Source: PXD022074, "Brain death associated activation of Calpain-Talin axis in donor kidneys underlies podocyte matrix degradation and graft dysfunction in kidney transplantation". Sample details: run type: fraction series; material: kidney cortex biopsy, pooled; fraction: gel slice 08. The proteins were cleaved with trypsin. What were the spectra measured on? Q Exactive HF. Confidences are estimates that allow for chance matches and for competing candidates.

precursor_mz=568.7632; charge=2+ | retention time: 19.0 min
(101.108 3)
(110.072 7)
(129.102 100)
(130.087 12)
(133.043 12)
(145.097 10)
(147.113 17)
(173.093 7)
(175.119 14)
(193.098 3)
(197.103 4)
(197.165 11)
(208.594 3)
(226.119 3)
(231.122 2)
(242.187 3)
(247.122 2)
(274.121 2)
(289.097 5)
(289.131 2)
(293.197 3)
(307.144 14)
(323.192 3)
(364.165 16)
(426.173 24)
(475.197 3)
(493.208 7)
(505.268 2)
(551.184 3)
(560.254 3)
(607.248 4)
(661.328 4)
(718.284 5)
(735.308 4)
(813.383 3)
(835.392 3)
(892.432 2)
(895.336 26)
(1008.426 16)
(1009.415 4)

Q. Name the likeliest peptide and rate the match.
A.
1. KLC(cam)QNEGC(cam)K - 99%

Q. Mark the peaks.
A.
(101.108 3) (a1)
(110.072 7) (none)
(129.102 100) (y1-H2O)
(130.087 12) (y1-NH3)
(133.043 12) (Imm-C(cam))
(145.097 10) (none)
(147.113 17) (y1)
(173.093 7) (none)
(175.119 14) (none)
(193.098 3) (none)
(197.103 4) (none)
(197.165 11) (none)
(208.594 3) (none)
(226.119 3) (none)
(231.122 2) (none)
(242.187 3) (b2)
(247.122 2) (none)
(274.121 2) (none)
(289.097 5) (none)
(289.131 2) (y2-H2O)
(293.197 3) (none)
(307.144 14) (y2)
(323.192 3) (none)
(364.165 16) (y3)
(426.173 24) (none)
(475.197 3) (y4-H2O)
(493.208 7) (y4)
(505.268 2) (none)
(551.184 3) (none)
(560.254 3) (parent-NH3++)
(607.248 4) (y5)
(661.328 4) (none)
(718.284 5) (y6-NH3)
(735.308 4) (y6)
(813.383 3) (none)
(835.392 3) (none)
(892.432 2) (none)
(895.336 26) (y7)
(1008.426 16) (y8)
(1009.415 4) (none)

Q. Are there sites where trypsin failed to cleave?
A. 1, namely after K1.